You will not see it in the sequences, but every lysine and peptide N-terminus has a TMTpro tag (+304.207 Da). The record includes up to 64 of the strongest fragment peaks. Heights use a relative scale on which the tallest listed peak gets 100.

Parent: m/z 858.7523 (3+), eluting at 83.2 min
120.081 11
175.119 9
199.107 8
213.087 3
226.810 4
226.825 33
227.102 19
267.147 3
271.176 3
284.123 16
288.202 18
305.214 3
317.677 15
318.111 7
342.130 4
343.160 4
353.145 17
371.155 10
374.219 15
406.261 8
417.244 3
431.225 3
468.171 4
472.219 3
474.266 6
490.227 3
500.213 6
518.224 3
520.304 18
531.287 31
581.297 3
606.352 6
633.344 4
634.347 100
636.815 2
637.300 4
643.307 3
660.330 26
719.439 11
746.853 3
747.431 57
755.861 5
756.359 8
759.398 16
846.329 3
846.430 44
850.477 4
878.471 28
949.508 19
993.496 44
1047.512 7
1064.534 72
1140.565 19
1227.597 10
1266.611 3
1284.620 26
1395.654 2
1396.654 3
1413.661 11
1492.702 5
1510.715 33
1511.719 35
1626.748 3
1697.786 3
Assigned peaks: y1 +R 175.119 | y2 +I 288.202 | y3 +E 417.244 | y4 +G 474.266 | y5 +G 531.287 | y6 +E 660.330 | y7 +V 759.398 | y8 +S 846.430 | y9 +F 993.496 | y10 +F 1140.565 | y11 +S 1227.597 | y12 +G 1284.620 | y13 +E 1413.661 | y14 +P 1510.715 | y14++ 755.861 | b1 +T 406.261 | b2 +N 520.304 | b3 +N 634.347 | b4 +L 747.431 | b5 +M 878.471 | b6 +A 949.508 | b7 +D 1064.534 | y2-NH3 271.176 | y6-NH3 643.307 | y12-H2O 1266.611 | y13-H2O 1395.654 | y14-H2O 1492.702 | y14-H2O++ 746.853 | b7-NH3 1047.512 | a3 606.352 | a4 719.439 | a5 850.477 | int PE-CO 199.107 | int DP 213.087 | int PE 227.102 | int ADP 284.123 | int MAD 318.111 | int DPE 342.130 | int VEGG 343.160 | int PEGS 371.155 | int PEGSF 518.224 | immonium F 120.081 | tag ion 305.214 | y14++ iso1 756.359 | y13-H2O iso1 1396.654 | y14 iso1 1511.719
Peptide call: TNNLMADPEGSFFSVEGGEIR
Posterior probability: 0.99
PTMs: only the fixed ones | Elemental formula: C105[13C]7H173N27[15N]2O38S | Calculated monoisotopic mass: 2573.2393 Da | Error: -1.6 ppm

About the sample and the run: Proteins were digested with trypsin. Recorded on Orbitrap Fusion Lumos.